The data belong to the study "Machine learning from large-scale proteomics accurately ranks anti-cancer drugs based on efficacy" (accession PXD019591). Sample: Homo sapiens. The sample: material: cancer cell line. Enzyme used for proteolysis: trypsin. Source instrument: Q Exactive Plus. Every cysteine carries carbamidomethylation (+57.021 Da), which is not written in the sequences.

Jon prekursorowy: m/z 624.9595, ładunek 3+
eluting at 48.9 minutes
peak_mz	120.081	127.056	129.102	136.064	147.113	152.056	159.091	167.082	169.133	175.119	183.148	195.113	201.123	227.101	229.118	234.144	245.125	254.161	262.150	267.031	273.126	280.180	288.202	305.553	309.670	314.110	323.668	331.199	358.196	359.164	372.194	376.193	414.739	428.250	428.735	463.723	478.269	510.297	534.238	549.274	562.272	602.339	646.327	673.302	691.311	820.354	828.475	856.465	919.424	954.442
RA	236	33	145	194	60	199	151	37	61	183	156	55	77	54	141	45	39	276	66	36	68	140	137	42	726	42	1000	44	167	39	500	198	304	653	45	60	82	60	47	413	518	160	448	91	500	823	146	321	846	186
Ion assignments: 159.091 = Imm-W; 175.119 = y1; 195.113 = internal PP; 201.123 = internal VE-CO; 227.101 = internal PE; 229.118 = internal VE; 245.125 = y2-NH3; 254.161 = b2; 262.150 = y2; 273.126 = y4-NH3++; 323.668 = b6-H3PO4++; 359.164 = y3-NH3; 372.194 = b7-H3PO4++; 376.193 = y3; 428.735 = b8-H3PO4++; 478.269 = b9-H3PO4++; 549.274 = b5-H3PO4; 562.272 = y4; 646.327 = b6-H3PO4; 673.302 = y5-H2O; 691.311 = y5; 820.354 = y6; 856.465 = b8-H3PO4; 919.424 = y7; 954.442 = b8
Suggested sequence: RPPES(+79.97)PPIVEEWNSR, 99%
Mods: phosphorylation on S5
Theoretical neutral mass: 1871.8567 Da
Precursor mass error: -0.0 ppm
Intensity explained: 64%
Bonds covered: 8 of 14
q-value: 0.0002
Order not fixed by the main ion series: R1-P2, P3-I8